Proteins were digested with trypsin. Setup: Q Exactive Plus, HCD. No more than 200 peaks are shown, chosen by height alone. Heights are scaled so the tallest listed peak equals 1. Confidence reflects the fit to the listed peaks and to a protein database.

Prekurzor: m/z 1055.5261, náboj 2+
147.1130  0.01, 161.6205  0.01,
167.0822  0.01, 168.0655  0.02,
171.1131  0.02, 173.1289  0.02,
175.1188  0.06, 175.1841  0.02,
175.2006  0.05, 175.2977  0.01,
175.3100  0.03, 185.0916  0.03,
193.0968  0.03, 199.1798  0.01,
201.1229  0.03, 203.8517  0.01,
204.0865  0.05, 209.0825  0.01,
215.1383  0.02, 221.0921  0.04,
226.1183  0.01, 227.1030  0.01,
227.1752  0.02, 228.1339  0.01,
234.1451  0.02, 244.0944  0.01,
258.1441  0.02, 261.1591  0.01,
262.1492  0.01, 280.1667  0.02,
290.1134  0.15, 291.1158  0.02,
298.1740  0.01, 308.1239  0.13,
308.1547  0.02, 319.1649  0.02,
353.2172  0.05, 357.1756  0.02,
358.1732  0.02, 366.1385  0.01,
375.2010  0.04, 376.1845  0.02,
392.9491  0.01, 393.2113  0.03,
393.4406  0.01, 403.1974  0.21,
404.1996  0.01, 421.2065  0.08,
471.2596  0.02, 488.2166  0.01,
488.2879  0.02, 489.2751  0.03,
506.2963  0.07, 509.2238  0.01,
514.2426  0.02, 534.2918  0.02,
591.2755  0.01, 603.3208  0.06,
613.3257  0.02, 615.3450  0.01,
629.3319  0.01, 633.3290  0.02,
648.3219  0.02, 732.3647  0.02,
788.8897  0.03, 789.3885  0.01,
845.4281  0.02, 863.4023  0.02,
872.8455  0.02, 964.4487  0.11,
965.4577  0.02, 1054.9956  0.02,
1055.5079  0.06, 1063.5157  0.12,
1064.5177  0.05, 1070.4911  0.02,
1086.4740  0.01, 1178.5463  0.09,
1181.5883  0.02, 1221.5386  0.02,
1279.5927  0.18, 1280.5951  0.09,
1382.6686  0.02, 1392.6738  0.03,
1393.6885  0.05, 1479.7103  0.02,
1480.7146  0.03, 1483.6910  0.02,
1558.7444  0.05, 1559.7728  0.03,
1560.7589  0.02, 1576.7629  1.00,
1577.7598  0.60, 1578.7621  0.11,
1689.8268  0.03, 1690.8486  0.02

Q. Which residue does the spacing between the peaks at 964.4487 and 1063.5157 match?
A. Difference 99.0670, in line with valine (V) (residue mass 99.0684).

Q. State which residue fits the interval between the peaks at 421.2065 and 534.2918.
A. A difference of 113.0853 is observed; it matches leucine or isoleucine (L/I), residue mass 113.0841.

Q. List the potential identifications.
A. GYSLLPSITDVTMENNLSR
Assignment confidence: almost certain

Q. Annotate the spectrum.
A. {"167.0822": "internal PS-H2O", "173.1289": "internal SL-CO", "175.1188": "y1", "185.0916": "internal PS", "193.0968": "a2", "199.1798": "internal LL-CO", "201.1229": "internal SL", "215.1383": "internal IT", "221.0921": "b2", "227.1752": "internal LL", "228.1339": "internal NL", "244.0944": "internal EN", "262.1492": "y2", "280.1667": "internal LPS-H2O", "290.1134": "b3-H2O", "291.1158": "b3-H2O isotope", "298.1740": "internal LPS", "308.1239": "b3", "393.2113": "a4", "403.1974": "b4-H2O", "404.1996": "b4-H2O isotope", "421.2065": "b4", "489.2751": "y4", "506.2963": "a5", "534.2918": "b5", "603.3208": "y5", "732.3647": "y6", "788.8897": "y14++", "789.3885": "y14++ isotope", "845.4281": "y15++", "863.4023": "y7", "964.4487": "y8", "965.4577": "y8 isotope", "1063.5157": "y9", "1064.5177": "y9 isotope", "1178.5463": "y10", "1279.5927": "y11", "1280.5951": "y11 isotope", "1392.6738": "y12", "1479.7103": "y13", "1480.7146": "y13 isotope", "1558.7444": "y14-H2O", "1576.7629": "y14", "1577.7598": "y14 isotope", "1578.7621": "y14 2nd isotope"}

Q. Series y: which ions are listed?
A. y1, y2, y4, y5, y6, y7, y8, y9, y10, y11, y12, y13, y14 and y15.

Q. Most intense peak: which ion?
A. m/z 1576.7629 represents y14, namely the last 14 residues (PSITDVTMENNLSR), charge 1+.

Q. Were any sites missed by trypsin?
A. No missed cleavages.